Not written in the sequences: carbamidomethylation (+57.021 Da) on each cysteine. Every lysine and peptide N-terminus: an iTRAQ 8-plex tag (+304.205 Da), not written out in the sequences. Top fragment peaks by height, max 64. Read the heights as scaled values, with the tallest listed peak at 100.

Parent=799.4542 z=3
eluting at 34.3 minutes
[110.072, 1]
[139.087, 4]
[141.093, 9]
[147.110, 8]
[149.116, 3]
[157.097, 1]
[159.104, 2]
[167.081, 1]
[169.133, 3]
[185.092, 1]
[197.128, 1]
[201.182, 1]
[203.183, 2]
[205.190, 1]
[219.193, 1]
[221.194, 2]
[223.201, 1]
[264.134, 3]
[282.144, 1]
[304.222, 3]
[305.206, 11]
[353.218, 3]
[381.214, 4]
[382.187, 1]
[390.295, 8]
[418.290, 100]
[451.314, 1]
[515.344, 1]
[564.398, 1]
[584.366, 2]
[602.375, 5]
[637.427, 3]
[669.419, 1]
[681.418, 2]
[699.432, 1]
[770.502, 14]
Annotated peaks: 110.07 is immonium H, 451.31 is y1, 564.40 is y2
Likeliest peptide: HVNLGQNDITADHIIK (prob. 0.60)
Observed mass: 2395.341 Da

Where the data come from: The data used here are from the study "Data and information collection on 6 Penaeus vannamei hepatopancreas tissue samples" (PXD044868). Species: Penaeus vannamei. Conditions of this sample: material: hepatopancreas; treatment: white spot syndrome virus infection; time: 12 h post infection. Protein cleavage by trypsin. Instrument of acquisition: Q Exactive HF.